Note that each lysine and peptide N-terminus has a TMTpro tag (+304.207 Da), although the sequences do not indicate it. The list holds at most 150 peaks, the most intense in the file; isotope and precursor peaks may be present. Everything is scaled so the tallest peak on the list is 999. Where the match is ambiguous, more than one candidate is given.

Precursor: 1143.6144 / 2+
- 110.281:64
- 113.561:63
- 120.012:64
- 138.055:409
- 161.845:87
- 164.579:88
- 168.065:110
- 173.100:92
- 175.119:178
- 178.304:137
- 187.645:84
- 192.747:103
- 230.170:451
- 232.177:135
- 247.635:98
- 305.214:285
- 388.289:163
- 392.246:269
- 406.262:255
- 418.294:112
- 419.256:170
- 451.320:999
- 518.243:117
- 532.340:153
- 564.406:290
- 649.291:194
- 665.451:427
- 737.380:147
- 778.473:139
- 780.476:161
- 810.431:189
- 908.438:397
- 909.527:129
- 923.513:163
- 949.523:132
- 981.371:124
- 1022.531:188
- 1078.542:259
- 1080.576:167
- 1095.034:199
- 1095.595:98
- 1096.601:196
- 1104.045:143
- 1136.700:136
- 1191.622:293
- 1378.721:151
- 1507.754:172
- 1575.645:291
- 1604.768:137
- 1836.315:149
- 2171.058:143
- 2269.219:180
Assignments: [(305.214, "intact tag"), (392.246, "b1"), (451.320, "y1"), (564.406, "y2"), (665.451, "y3"), (737.380, "b6"), (780.476, "y4"), (908.438, "b8"), (909.527, "y5"), (1078.542, "b10"), (1095.595, "y6"), (1191.622, "b11")]
Suggested sequence: SGGSSGGNLGLWEDTLK
ID confidence: almost certain
PTMs: only the fixed ones
Formula: C87[13C]14H162N22[15N]4O33
Theoretical neutral mass: 2285.2149 Da
Error: -0.3 ppm
Intensity explained: 37%
Cleavages seen: 10 of 16
Organism: Mus musculus
Measured neutral mass: 2285.214 Da

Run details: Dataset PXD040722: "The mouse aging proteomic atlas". Sample source (organism): Mus musculus. Conditions of this sample: strain: C57BL/6J; genotype: wild type; mixed in run: ages 6, 15, 24 and 30 months. Peptides were produced with trypsin as the protease. Data were collected on Orbitrap Fusion Lumos.